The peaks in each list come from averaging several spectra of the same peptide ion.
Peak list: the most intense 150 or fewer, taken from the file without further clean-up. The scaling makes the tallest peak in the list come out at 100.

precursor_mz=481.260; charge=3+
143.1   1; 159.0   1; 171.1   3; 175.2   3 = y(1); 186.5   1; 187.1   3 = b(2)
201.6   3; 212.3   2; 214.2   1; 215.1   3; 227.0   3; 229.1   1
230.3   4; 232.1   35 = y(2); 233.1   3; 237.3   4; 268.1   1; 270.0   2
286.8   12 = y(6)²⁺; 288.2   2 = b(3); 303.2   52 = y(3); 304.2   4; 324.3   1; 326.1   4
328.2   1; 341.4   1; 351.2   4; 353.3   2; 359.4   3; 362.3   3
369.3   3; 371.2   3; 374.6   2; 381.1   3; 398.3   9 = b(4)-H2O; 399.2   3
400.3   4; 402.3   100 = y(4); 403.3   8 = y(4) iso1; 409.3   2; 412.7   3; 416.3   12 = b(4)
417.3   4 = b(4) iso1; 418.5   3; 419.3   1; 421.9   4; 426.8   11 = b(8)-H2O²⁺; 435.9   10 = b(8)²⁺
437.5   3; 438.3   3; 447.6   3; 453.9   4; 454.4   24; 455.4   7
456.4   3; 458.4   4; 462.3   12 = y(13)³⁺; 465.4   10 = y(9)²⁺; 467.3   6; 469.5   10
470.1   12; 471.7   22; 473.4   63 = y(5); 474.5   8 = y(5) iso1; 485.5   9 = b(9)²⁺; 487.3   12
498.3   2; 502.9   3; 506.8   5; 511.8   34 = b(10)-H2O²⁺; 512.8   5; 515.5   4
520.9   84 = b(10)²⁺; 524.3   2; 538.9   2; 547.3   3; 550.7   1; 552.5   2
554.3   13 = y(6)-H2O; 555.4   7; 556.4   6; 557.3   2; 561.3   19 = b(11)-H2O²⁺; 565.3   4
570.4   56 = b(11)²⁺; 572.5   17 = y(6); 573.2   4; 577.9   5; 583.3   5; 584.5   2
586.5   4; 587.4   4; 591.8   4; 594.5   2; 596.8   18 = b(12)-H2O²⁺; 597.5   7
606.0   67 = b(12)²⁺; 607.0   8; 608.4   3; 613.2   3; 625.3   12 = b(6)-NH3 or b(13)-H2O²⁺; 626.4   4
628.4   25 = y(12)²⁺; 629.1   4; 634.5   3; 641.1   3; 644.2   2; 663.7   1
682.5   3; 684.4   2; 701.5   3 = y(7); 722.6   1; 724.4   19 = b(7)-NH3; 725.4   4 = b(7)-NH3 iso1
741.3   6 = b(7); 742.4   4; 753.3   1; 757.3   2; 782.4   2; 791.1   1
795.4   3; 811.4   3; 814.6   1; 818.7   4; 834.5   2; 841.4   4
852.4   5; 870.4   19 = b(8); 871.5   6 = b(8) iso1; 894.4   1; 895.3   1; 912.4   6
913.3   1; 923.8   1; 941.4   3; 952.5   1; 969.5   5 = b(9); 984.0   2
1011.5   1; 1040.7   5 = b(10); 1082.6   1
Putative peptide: GETKPEVEVAVAGR (confidence 99%)
Formula: C61H104N18O22; Share of listed intensity explained: 68%

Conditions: The analysed material came from Schizosaccharomyces pombe. The spectra were recorded with CID fragmentation. Low-resolution MS/MS; allow 0.5 m/z on fragment masses.